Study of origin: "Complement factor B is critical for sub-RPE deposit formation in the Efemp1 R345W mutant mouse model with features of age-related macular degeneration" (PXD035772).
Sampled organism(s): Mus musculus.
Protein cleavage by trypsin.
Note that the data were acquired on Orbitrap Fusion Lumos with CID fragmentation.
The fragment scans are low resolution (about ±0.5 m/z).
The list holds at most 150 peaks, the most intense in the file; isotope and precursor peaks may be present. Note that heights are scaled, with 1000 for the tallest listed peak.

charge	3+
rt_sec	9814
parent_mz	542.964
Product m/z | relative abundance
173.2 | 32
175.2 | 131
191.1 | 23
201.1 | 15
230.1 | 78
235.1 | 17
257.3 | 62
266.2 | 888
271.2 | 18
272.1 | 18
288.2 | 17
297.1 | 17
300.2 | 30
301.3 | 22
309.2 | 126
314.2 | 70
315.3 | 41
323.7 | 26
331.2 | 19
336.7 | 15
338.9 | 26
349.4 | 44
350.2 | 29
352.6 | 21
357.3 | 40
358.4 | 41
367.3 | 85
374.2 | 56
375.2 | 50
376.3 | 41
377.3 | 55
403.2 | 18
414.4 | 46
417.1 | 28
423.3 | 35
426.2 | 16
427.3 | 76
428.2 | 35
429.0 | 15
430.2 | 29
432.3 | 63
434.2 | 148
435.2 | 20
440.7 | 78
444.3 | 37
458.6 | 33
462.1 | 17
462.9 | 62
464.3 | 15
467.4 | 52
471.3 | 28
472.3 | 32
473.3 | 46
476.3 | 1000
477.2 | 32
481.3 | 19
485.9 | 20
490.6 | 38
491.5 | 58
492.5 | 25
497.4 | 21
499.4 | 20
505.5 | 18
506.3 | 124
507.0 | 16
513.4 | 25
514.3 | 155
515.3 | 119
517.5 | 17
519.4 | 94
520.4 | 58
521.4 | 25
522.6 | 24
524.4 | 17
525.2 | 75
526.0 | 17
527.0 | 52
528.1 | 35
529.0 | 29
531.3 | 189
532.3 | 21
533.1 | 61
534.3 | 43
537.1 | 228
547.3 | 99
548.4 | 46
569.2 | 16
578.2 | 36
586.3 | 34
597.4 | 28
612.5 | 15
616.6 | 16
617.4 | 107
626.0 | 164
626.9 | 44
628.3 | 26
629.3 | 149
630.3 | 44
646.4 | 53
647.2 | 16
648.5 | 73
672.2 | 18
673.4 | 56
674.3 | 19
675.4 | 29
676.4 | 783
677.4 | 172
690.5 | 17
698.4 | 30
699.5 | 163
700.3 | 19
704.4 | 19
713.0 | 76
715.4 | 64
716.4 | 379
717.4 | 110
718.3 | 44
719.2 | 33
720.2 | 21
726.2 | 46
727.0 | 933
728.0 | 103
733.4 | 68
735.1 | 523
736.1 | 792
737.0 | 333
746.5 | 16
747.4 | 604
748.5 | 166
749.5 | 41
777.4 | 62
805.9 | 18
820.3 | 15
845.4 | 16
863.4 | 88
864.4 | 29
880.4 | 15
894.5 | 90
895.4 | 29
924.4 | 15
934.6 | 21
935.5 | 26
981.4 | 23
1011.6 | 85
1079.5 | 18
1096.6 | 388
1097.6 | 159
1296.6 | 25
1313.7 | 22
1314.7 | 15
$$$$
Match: (+229.16)-FGLEAFSDSLRR
P(correct): 0.99
PTMs: a TMT 6/10/11-plex tag on the N-terminus
Formula: C70[13C]4H116N19[15N]O21
Calculated mass: 1625.8728 Da
Intensity explained: 58%
Cleavages seen: 10 of 11
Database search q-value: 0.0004
Source protein: Retinol dehydrogenase 5 (Rdh5, O55240)
Protein positions: 180-191
Observed mass: 1625.870 Da
Stretches of unproven order: L10-R11
Fragment ions:
175.2 y1
266.2 y4²⁺
314.2 y2-NH3
367.3 y6²⁺
377.3 b1
427.3 y3-NH3
434.2 b2
435.2 b2 isotope
440.7 y7²⁺
444.3 y3
476.3 y8²⁺
513.4 y4-H2O
514.3 y4-NH3
519.4 a3
531.3 y4
532.3 y4 isotope
537.1 precursor-H2O³⁺
547.3 b3
548.4 b3 isotope
597.4 y10²⁺
626.0 y11²⁺
629.3 y5-NH3
630.3 y5-NH3 isotope
646.4 y5
647.2 y5 isotope
676.4 b4
677.4 b4 isotope
716.4 y6-NH3
717.4 y6-NH3 isotope
727.0 b11²⁺
733.4 y6
747.4 b5
748.5 b5 isotope
894.5 b6
895.4 b6 isotope
981.4 b7
1096.6 b8
1097.6 b8 isotope